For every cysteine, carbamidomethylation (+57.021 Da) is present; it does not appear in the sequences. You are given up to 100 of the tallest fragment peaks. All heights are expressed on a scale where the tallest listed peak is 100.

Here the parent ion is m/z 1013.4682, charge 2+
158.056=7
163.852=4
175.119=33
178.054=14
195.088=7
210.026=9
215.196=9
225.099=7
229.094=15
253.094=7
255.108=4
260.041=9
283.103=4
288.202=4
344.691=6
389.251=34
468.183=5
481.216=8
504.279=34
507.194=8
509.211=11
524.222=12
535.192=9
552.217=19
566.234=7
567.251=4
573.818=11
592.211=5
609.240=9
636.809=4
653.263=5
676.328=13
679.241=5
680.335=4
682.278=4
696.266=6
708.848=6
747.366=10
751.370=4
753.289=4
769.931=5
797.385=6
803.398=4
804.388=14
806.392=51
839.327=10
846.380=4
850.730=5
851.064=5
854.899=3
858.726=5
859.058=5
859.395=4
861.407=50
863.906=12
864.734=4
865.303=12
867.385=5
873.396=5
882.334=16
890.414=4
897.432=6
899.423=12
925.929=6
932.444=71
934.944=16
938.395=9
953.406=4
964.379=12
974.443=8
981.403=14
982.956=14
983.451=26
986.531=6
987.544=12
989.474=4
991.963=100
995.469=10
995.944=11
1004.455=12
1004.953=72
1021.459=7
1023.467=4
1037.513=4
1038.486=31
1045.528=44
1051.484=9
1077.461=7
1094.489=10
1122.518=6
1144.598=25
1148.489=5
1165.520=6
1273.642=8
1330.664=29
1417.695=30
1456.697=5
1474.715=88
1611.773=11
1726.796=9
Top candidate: [Carbamyl]-NAADHGSGEVIAGGAGDDTIR
Match probability: 75%
Also possible: none
Neutral mass: 2024.922 Da
Peak identities: b1+ at 158.056, y1+ at 175.119, int HG at 195.088, int DH-CO at 225.099, b2+ at 229.094, int DH at 253.094, b3-NH3+ at 283.103, y2+ at 288.202, y3+ at 389.251, y4+ at 504.279, a5+ at 524.222, b5-NH3+ at 535.192, b5+ at 552.217, b6-NH3+ at 592.211, b6+ at 609.240, y6+ at 676.328, b7-NH3+ at 679.241, b7+ at 696.266, y7+ at 747.366, b8+ at 753.289, y17-H2O++ at 797.385, y8+ at 804.388, y17++ at 806.392, y18-H2O++ at 854.899, y9+ at 861.407, y18++ at 863.906, b9-NH3+ at 865.303, b9+ at 882.334, y19-H2O++ at 890.414, y19++ at 899.423, y20-H2O++ at 925.929, y10+ at 932.444, y20++ at 934.944, a10+ at 953.406, b10-NH3+ at 964.379, b10+ at 981.403, parent-H2O++ at 1004.455, parent-NH3++ at 1004.953, y11+ at 1045.528, b11-NH3+ at 1077.461, b11+ at 1094.489, y12+ at 1144.598, b12-NH3+ at 1148.489, b12+ at 1165.520, y13+ at 1273.642, y14+ at 1330.664, y15+ at 1417.695, y16-H2O+ at 1456.697, y16+ at 1474.715, y17+ at 1611.773, y18+ at 1726.796

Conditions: Species sampled: Candidatus Nitrospira inopinata. The digest was prepared with trypsin. Mass spectrometer Q Exactive HF, fragmentation HCD.